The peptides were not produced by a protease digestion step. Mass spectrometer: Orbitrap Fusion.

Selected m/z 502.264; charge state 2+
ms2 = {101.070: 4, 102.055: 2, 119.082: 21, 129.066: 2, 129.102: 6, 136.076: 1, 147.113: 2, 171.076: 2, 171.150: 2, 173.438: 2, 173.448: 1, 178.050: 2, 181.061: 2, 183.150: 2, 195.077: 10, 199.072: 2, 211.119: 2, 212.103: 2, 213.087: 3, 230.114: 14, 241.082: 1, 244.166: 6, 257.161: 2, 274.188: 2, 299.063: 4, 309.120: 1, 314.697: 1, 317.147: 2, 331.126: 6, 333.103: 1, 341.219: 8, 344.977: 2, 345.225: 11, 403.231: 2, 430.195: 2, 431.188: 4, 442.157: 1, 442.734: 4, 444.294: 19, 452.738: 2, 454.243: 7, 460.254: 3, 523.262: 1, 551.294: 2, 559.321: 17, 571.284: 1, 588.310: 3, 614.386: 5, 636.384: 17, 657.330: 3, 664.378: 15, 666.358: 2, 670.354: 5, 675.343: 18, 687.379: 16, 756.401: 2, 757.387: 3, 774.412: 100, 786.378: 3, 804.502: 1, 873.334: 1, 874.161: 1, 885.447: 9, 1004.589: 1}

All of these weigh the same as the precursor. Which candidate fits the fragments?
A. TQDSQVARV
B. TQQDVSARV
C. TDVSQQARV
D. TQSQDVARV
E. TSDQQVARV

D
For the b and y ions, the match counts are 5 for A, 4 for B, 2 for C, 8 for D and 3 for E.

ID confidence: 99%
Identified fragments:
y2	274.19
y3	345.23
y4	444.29
y5	559.32
y6	687.38
y7	774.41
b2	230.11
b3	317.15
y2-NH3	257.16
y6-NH3	670.35
y7-H2O	756.40
y7-NH3	757.39
y8-NH3	885.45
y8-H2O++	442.73
b2-H2O	212.10
b2-NH3	213.09
internal SQD	331.13
internal SQDV	430.20
imm(Q)	101.07